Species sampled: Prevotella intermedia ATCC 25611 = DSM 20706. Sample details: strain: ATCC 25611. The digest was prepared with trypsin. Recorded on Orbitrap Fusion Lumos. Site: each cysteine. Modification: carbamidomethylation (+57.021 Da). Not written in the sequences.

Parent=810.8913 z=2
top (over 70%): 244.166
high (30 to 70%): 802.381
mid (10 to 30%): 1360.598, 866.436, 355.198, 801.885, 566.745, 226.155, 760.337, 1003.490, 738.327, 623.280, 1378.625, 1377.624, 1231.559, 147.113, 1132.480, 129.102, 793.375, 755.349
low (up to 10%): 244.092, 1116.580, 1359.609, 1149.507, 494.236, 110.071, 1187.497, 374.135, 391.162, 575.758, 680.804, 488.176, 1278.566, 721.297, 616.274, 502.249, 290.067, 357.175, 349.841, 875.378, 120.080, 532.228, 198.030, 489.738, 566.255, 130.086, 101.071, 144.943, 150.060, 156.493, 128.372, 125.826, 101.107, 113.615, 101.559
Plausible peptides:
  QDFNLHHQEVEPK, probability 0.99
Modifications: none | Calculated mass: 1619.7692 Da | Error: -0.7 ppm | Intensity explained: 82%
Ions assigned: 101.071: a1 | 101.107: imm. K | 110.071: imm. H | 120.080: imm. F | 129.102: y1-H2O | 130.086: y1-NH3 | 147.113: y1 | 226.155: y2-H2O | 244.092: b2 | 244.166: y2 | 355.198: y3-H2O | 357.175: QEV internal | 374.135: b3-NH3 | 391.162: b3 | 488.176: b4-NH3 | 494.236: HQEV internal | 502.249: y8 2+ | 532.228: HHQE internal | 566.255: b9-H2O 2+ | 566.745: b9-NH3 2+ | 616.274: b10-NH3 2+ | 680.804: b11-NH3 2+ | 738.327: b6-NH3 | 755.349: b6 | 801.885: p-H2O 2+ | 802.381: p-NH3 2+ | 866.436: y7 | 875.378: b7-NH3 | 1003.490: y8 | 1116.580: y9 | 1132.480: b9-NH3 | 1149.507: b9 | 1231.559: b10-NH3 | 1359.609: b11-H2O | 1360.598: b11-NH3 | 1377.624: b11 | 1378.625: b11 isotope